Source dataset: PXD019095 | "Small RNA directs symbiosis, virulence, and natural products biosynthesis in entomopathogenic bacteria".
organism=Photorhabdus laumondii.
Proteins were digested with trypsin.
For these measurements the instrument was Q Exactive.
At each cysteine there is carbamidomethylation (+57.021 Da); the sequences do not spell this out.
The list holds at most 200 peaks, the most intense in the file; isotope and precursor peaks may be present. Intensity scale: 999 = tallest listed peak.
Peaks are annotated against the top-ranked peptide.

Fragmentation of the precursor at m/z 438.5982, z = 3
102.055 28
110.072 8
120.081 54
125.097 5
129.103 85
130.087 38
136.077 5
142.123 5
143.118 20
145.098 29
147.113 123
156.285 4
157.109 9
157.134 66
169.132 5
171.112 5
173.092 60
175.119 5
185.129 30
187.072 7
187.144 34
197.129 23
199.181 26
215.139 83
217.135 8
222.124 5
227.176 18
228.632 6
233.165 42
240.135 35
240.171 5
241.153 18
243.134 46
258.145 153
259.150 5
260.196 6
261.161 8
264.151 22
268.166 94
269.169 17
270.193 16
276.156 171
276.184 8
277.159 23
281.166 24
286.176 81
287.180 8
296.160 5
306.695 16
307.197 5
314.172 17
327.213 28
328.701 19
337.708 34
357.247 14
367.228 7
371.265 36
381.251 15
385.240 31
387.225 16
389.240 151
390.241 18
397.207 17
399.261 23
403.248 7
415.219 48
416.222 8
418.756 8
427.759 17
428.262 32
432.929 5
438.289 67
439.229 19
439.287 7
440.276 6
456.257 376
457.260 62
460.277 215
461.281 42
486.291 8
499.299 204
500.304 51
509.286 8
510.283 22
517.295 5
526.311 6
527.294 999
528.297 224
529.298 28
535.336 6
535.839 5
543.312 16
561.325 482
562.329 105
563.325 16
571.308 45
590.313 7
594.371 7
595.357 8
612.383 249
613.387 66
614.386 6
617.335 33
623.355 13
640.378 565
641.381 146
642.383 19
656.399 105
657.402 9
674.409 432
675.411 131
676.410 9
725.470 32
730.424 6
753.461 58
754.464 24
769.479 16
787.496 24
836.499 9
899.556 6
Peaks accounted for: 527.294 [b5+]; 640.378 [b6+]; 561.325 [y5+]; 674.409 [y6+]; 456.257 [b4+]; 612.383 [a6+]; 528.297 [b5+ isotope]; 460.277 [y4+]; 499.299 [a5+]; 276.156 [y2+]; 258.145 [y2-H2O+]; 389.240 [y3+]; 641.381 [b6+ isotope]; 675.411 [y6+ isotope]; 147.113 [y1+]; 656.399 [y6-H2O+]; 562.329 [y5+ isotope]; 268.166 [int. LTA-H2O]; 129.103 [y1-H2O+]; 215.139 [int. LT]; 286.176 [int. LTA]; 157.134 [int. AI-CO]; 613.387 [a6+ isotope]; 457.260 [b4+ isotope]; 173.092 [int. TA]; 753.461 [b7+]; 500.304 [a5+ isotope]; 415.219 [int. TAIE]; 243.134 [int. IE]; 461.281 [y4+ isotope]; 130.087 [y1-NH3+]; 187.144 [int. LT-CO]; 337.708 [y6++]; 725.470 [a7+]; 428.262 [a4+]; 185.129 [int. AI]; 145.098 [int. TA-CO]; 102.055 [immonium E]; 327.213 [b3+]; 529.298 [b5+ 2nd isotope]; 199.181 [int. IL-CO]; 754.464 [b7+ isotope]; 281.166 [y5++]; 787.496 [y7+]; 197.129 [int. LT-H2O]; 399.261 [int. AILT]; 277.159 [y2+ isotope]; 264.151 [b5++]; 143.118 [int. LG-CO]; 328.701 [y6-H2O++]; 642.383 [b6+ 2nd isotope]; 227.176 [int. IL]; 390.241 [y3+ isotope]; 269.169 [int. LTA-H2O isotope]; 314.172 [int. EAI]; 427.759 [b8++]; 769.479 [y7-H2O+]; 543.312 [y5-H2O+]; 270.193 [b2+]; 563.325 [y5+ 2nd isotope]; 623.355 [b6-NH3+]; 836.499 [b8-H2O+]; 676.410 [y6+ 2nd isotope]; 657.402 [prec++]; 509.286 [b5-H2O+]; 416.222 [int. TAIE isotope]; 287.180 [int. LTA isotope]; 418.756 [b8-H2O++]; 187.072 [int. GE]; 228.632 [b4++]; 614.386 [a6+ 2nd isotope]; 259.150 [y2-H2O+ isotope]; 171.112 [int. LG]; 296.160 [int. EAI-H2O]
Assignment: RLGEAILTAIEK - firm
Modifications: none
Formula: C58H104N16O18
Calculated monoisotopic mass: 1312.7715 Da
Error: +1.0 ppm
Explained intensity: 91%
Cleavages seen: 10 of 11
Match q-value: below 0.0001
Protein's organism: Photorhabdus laumondii
Observed mass: 1312.773 Da
Residues the ladder does not order: R1-L2